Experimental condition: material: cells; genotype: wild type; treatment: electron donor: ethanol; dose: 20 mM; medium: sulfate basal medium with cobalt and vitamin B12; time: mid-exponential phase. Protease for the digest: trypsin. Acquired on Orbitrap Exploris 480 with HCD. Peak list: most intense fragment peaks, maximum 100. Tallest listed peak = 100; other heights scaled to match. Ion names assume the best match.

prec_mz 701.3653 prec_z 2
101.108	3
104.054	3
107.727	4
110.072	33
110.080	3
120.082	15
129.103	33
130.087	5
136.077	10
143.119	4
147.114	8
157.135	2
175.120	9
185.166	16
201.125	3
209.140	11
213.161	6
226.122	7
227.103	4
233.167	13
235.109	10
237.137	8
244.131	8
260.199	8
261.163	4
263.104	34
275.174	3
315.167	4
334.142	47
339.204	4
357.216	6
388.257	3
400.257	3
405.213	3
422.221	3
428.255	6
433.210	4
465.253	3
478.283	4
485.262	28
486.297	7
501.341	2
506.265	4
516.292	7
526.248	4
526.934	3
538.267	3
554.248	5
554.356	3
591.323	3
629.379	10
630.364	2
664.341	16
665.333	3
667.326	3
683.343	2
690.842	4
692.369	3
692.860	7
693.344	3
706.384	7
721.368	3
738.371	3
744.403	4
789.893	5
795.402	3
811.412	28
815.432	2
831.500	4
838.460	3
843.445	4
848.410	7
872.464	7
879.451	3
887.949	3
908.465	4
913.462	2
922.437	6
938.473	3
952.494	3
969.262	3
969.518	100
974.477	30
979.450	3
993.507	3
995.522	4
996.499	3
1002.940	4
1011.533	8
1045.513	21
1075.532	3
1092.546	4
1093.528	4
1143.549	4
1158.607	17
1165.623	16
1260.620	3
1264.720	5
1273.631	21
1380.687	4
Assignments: {"101.108": "a(1)", "120.082": "Imm-F", "136.077": "Imm-Y", "175.120": "y(1)", "226.122": "b(2)-H2O", "227.103": "b(2)-NH3", "244.131": "b(2)", "334.142": "int. FGE", "339.204": "b(3)-H2O", "357.216": "b(3)", "400.257": "a(4)", "428.255": "b(4)", "433.210": "int. EFGV", "478.283": "y(4)", "591.323": "b(5)", "664.341": "y(6)", "692.369": "precursor-H2O++", "692.860": "precursor-NH3++", "721.368": "b(6)-NH3", "738.371": "b(6)", "795.402": "b(7)", "811.412": "y(7)", "974.477": "y(8)", "1045.513": "y(9)", "1158.607": "y(10)", "1273.631": "y(11)"}
Peptide call: KDLAYFGEFGVR (0.99)
Modified residues: none; Calculated monoisotopic mass: 1400.7089 Da; Protein match: Redox-sensing transcriptional repressor Rex (rex, A0A4P6HI90); Neutral mass: 1400.716 Da; Stretches of unproven order: F9-V11